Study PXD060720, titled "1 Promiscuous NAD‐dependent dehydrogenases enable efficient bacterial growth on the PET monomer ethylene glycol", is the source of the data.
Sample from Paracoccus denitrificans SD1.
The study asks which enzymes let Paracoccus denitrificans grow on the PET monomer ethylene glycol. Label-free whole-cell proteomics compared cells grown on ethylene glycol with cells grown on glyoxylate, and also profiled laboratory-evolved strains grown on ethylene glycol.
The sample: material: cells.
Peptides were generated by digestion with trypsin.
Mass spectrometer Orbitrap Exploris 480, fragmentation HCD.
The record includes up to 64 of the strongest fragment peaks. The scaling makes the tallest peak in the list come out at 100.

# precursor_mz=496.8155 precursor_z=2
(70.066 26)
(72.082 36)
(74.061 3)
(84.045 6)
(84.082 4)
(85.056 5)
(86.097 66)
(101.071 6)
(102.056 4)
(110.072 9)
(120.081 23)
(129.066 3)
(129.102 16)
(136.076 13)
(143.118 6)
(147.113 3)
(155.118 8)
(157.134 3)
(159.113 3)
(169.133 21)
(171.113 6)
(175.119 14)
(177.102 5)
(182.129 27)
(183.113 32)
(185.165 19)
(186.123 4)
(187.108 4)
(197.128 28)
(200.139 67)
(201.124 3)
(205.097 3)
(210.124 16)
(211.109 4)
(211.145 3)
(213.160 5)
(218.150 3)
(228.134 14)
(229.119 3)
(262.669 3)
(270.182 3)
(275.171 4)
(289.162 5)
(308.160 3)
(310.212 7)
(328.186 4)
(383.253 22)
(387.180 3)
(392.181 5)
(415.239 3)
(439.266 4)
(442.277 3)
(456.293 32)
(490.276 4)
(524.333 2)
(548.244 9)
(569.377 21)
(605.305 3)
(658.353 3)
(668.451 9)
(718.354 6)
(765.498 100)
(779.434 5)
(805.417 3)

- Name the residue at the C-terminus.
  It is arginine (R).

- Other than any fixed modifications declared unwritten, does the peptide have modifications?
  None.

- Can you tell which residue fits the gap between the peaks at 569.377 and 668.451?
  The peaks are 99.074 apart, matching valine (V) with residue mass 99.068.

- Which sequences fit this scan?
  QVPVLPIAR - 0.99

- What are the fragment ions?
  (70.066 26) immonium P
(72.082 36) immonium V
(74.061 3) unknown
(84.045 6) immonium Q-NH3
(84.082 4) unknown
(85.056 5) unknown
(86.097 66) immonium L/I
(101.071 6) a1
(102.056 4) unknown
(110.072 9) unknown
(120.081 23) unknown
(129.066 3) unknown
(129.102 16) unknown
(136.076 13) unknown
(143.118 6) unknown
(147.113 3) unknown
(155.118 8) unknown
(157.134 3) unknown
(159.113 3) unknown
(169.133 21) internal VP-CO
(171.113 6) unknown
(175.119 14) y1
(177.102 5) unknown
(182.129 27) unknown
(183.113 32) unknown
(185.165 19) internal VL-CO
(186.123 4) unknown
(187.108 4) unknown
(197.128 28) internal VP
(200.139 67) a2
(201.124 3) unknown
(205.097 3) unknown
(210.124 16) b2-H2O
(211.109 4) b2-NH3
(211.145 3) internal LP
(213.160 5) internal VL
(218.150 3) unknown
(228.134 14) b2
(229.119 3) unknown
(262.669 3) unknown
(270.182 3) unknown
(275.171 4) unknown
(289.162 5) unknown
(308.160 3) b3-NH3
(310.212 7) internal PVL
(328.186 4) unknown
(383.253 22) y7^2
(387.180 3) unknown
(392.181 5) unknown
(415.239 3) unknown
(439.266 4) y4-NH3
(442.277 3) unknown
(456.293 32) y4
(490.276 4) unknown
(524.333 2) unknown
(548.244 9) unknown
(569.377 21) y5
(605.305 3) unknown
(658.353 3) unknown
(668.451 9) y6
(718.354 6) unknown
(765.498 100) y7
(779.434 5) unknown
(805.417 3) unknown

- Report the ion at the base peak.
  That's y7 at m/z 765.498, in other words the last 7 residues (PVLPIAR), charge 1+.

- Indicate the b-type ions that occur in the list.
  b2.

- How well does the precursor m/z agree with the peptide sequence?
  m/z calculated: 496.8162. Resulting error: -1.4 ppm.